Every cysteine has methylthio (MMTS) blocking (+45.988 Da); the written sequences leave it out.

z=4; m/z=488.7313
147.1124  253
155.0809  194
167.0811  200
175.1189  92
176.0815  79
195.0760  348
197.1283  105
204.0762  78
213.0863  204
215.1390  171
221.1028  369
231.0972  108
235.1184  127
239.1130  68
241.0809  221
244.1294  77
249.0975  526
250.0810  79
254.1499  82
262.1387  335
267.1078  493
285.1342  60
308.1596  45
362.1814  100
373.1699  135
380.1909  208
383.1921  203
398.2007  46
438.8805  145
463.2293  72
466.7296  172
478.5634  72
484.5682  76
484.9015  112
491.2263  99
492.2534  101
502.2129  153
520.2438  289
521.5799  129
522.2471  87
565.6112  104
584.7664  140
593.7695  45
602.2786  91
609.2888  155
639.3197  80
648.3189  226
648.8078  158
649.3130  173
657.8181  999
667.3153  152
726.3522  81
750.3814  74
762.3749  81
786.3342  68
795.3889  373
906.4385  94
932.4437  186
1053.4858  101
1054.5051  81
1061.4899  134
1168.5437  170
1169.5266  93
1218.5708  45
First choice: EELEHPGVEHFKEEDK
Reliability: 0.99
Modified residues: none | Chemical formula: C85H126N22O31 | Theoretical neutral mass: 1950.8959 Da | Matched intensity: 64% | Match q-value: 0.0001 | Source protein: PHD finger protein 3 (PHF3, Q92576) | Stretches of unproven order: E1-E4, G7-V8, K12-E14
Labelled peaks:
y1 147.1124
internal-PG 155.0809
a2 231.0972
internal-HP 235.1184
internal-EH-CO 239.1130
b2-H2O 241.0809
y2-H2O 244.1294
internal-EH-H2O 249.0975
internal-PGV 254.1499
y2 262.1387
internal-EH 267.1078
internal-HF 285.1342
internal-LEH-H2O 362.1814
y3-H2O 373.1699
internal-LEH 380.1909
internal-PGVE 383.1921
y6++ 398.2007
y11+++ 438.8805
y7++ 466.7296
y12+++ 484.5682
y12+++ isotope 484.9015
y4-H2O 502.2129
y8-H2O++ 522.2471
y10++ 609.2888
y5 648.3189
y11-H2O++ 648.8078
y11-NH3++ 649.3130
y11++ 657.8181
internal-PGVEHF 667.3153
y12++ 726.3522
y6 795.3889
y7 932.4437
y8 1061.4899

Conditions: Taxonomy: Homo sapiens. The study identifies PHF3 as a reader of the phosphorylated RNA polymerase II C-terminal domain and a regulator of transcription and mRNA stability. This dataset maps the PHF3 interactome: FLAG-tagged PHF3 was transiently expressed in HEK293T cells and immunoprecipitated with anti-FLAG beads, with empty-vector immunoprecipitations as controls, across several independent experiments. Sample conditions: strain: HEK293T; material: cells (anti-FLAG immunoprecipitate); time: 48 h after transfection; extract: glycine eluate, trypsin digest. The digest was prepared with trypsin. Instrument = Q Exactive; fragmentation = HCD.